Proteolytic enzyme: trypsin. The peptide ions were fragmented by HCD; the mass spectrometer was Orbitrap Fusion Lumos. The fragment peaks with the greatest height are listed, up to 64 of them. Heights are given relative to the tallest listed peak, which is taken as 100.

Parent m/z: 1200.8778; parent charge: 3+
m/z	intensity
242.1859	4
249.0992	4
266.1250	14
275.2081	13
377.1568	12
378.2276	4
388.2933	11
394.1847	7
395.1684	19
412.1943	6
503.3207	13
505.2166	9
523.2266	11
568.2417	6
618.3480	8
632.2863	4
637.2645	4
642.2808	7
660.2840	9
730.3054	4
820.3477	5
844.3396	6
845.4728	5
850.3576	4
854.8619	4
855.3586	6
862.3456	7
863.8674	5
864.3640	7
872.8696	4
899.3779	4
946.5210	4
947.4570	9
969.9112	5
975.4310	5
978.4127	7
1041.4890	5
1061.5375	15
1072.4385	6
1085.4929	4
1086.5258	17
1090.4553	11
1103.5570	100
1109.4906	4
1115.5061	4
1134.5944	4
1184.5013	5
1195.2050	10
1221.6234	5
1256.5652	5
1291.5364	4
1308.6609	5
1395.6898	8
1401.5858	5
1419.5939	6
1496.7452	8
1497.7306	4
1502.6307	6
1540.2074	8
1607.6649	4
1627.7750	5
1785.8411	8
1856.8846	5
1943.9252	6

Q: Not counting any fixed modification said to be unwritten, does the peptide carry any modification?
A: No, there is none to report.

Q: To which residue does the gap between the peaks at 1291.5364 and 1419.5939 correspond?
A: The separation is 128.0575, consistent with glutamine (Q) at residue mass 128.0586.

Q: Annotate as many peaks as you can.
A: y2 +KK 275.21, y3 +L 388.29, y4 +D 503.32, y5 +D 618.35, y7 +NI 845.47, y8 +T 946.52, y10 +ST 1134.59, y11 +S 1221.62, y12 +S 1308.66, y13 +S 1395.69, y14 +T 1496.75, y15 +M 1627.78, y17 +GT 1785.84, y18 +A 1856.88, y19 +S 1943.93, b3 +EQH 395.17, b4 +Q 523.23, b5 +H 660.28, b7 +SD 862.35, b8 +L 975.43, b9 +D 1090.46, b11 +SN 1291.54, b12 +Q 1419.59, b15++ +THS 872.87, b3-H2O 377.16, b4-H2O 505.22, b5-H2O 642.28, b7-H2O 844.34, b9-H2O 1072.44, b11-H2O++ 637.26, b12-H2O 1401.59, b13-H2O 1502.63, b14-H2O++ 820.35, b15-H2O++ 863.87, b15-NH3++ 864.36, b16-H2O++ 899.38, b18-H2O++ 978.41, a5 632.29, prec-NH3+++ 1195.21, LK internal 242.19, QH internal 266.13, QHQ internal 394.18

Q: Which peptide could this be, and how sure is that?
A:
1) EQHQHSDLDSNQTHSAGTMTSSSSTTNIDDLKK (99%)